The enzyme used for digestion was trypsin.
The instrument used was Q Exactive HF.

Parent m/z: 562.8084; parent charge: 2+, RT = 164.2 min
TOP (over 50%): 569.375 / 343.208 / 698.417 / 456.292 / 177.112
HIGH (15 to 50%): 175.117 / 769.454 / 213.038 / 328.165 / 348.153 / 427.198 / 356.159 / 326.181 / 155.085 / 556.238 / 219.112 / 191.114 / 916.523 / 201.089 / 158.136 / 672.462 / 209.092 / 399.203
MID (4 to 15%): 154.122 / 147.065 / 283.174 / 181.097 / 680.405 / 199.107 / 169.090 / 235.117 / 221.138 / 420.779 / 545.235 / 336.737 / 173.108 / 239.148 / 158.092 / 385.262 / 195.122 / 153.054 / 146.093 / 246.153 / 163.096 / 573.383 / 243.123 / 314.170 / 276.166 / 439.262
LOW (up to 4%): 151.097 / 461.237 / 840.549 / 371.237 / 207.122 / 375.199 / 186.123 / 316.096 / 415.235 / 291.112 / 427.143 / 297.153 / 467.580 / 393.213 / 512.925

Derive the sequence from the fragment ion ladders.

A neutral mass of 1123.602 Da follows from the precursor at m/z 562.8084 with charge 2+.

From the C-terminus, the y series, with water plus one proton (19.018) as its origin:
y1 175.117: +156.099 = R
y2 246.153: +71.036 = A
y3 343.208: +97.055 = P
y4 456.292: +113.084 = L/I
y5 569.375: +113.083 = L/I
y6 698.417: +129.042 = E
y7 769.454: +71.037 = A
y8 916.523: +147.069 = F
The gap from the last y ion to the whole peptide (MH+) is 208.09, which corresponds to a gap that fits A + H (order open)

Starting from a proton (1.007), the b series reads from the N-terminus:
b2 209.092: +208.085 = a gap that fits A + H (order open)
b3 356.159: +147.067 = F
b4 427.198: +71.039 = A
b5 556.238: +129.040 = E

Putting the steps together: {208.085}FAELLPAR. This is not a full sequence. Mass does not tell L from I, so L stands for either.

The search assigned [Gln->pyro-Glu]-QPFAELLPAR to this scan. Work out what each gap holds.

- [Gln->pyro-Glu]-QP: calculated 208.085, observed 208.085
Whole peptide: calculated 1123.603 Da, measured 1123.602.

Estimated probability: 99%
Ions assigned:
* 158.092 = y1-NH3
* 175.117 = y1
* 181.097 = a2
* 209.092 = b2
* 219.112 = int(FA)
* 246.153 = y2
* 314.170 = int(AEL)
* 326.181 = y3-NH3
* 328.165 = a3
* 343.208 = y3
* 348.153 = int(FAE)
* 356.159 = b3
* 399.203 = a4
* 427.198 = b4
* 439.262 = y4-NH3
* 456.292 = y4
* 461.237 = int(FAEL)
* 556.238 = b5
* 569.375 = y5
* 680.405 = y6-H2O
* 698.417 = y6
* 769.454 = y7
* 916.523 = y8